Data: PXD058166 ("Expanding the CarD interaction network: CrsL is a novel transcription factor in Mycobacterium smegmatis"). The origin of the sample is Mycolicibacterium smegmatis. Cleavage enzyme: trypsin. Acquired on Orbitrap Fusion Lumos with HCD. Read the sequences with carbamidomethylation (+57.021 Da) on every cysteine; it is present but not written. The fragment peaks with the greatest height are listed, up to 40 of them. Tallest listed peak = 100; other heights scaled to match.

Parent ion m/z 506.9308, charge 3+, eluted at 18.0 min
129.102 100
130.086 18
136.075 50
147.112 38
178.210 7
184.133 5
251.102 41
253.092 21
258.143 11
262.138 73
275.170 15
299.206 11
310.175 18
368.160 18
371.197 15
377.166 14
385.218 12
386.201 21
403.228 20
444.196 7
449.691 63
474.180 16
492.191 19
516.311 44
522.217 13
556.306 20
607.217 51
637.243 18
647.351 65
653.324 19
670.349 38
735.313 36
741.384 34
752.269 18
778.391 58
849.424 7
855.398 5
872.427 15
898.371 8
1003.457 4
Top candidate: KAVEQNAMMLQQK (almost certain, 99%)
PTMs: none | Chemical formula: C63H111N19O20S2 | Calculated mass: 1517.7694 Da | Error: +0.8 ppm | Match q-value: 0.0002 | From protein: 35 kDa protein (MSMEG_2695, A0QVU2) | Stretches of unproven order: K1-V3, E4-Q5
What each peak is:
129.102 100 y1-H2O
130.086 18 y1-NH3
136.075 50 ?
147.112 38 y1
178.210 7 ?
184.133 5 ?
251.102 41 ?
253.092 21 ?
258.143 11 y2-NH3
262.138 73 ?
275.170 15 y2
299.206 11 b3
310.175 18 ?
368.160 18 ?
371.197 15 b7++
377.166 14 ?
385.218 12 y3-H2O
386.201 21 y3-NH3
403.228 20 y3
444.196 7 ?
449.691 63 ?
474.180 16 ?
492.191 19 ?
516.311 44 y4
522.217 13 ?
556.306 20 b5
607.217 51 ?
637.243 18 ?
647.351 65 y5
653.324 19 b6-NH3
670.349 38 b6
735.313 36 ?
741.384 34 b7
752.269 18 ?
778.391 58 y6
849.424 7 y7
855.398 5 b8-NH3
872.427 15 b8
898.371 8 ?
1003.457 4 b9